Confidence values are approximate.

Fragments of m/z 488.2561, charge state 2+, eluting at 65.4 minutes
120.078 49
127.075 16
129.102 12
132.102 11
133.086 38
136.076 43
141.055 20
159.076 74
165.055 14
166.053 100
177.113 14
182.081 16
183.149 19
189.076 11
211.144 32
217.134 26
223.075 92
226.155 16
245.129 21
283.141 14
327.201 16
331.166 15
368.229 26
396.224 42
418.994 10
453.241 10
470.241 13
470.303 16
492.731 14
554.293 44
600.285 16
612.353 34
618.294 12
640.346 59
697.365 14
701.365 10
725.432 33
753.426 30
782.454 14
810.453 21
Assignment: LPFPAGGLGM[Oxidation]
Confidence in the match: 99%
Could also be: none in contention
Modifications: oxidation on M10; Mass error: +8.3 ppm; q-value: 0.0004; Taxon: Homo sapiens; Order not fixed by the main ion series: L1-P2, P4-G7
Assigned peaks:
120.078 49 none
127.075 16 none
129.102 12 none
132.102 11 none
133.086 38 none
136.076 43 none
141.055 20 none
159.076 74 y(2)-CH4SO
165.055 14 none
166.053 100 y(1)
177.113 14 none
182.081 16 none
183.149 19 a(2)
189.076 11 none
211.144 32 b(2)
217.134 26 none
223.075 92 y(2)
226.155 16 none
245.129 21 none
283.141 14 internal-PAGG
327.201 16 none
331.166 15 none
368.229 26 none
396.224 42 internal-PAGGL
418.994 10 none
453.241 10 none
470.241 13 internal-PFPAG
470.303 16 none
492.731 14 none
554.293 44 y(7)-CH4SO
600.285 16 none
612.353 34 a(7)
618.294 12 y(7)
640.346 59 b(7)
697.365 14 none
701.365 10 y(8)-CH4SO
725.432 33 a(8)
753.426 30 b(8)
782.454 14 a(9)
810.453 21 b(9)

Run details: Derived from Homo sapiens. The sample: strain: C1R.B*35:01; material: B-lymphoblastoid cells; genotype: transfected with HLA-B*35:01; treatment: uninfected; extract: HLA class I peptides immunopurified with W6/32 antibody; fraction: pool 2. Data were acquired on peptides that had not been treated with a protease. Data acquired on Q Exactive.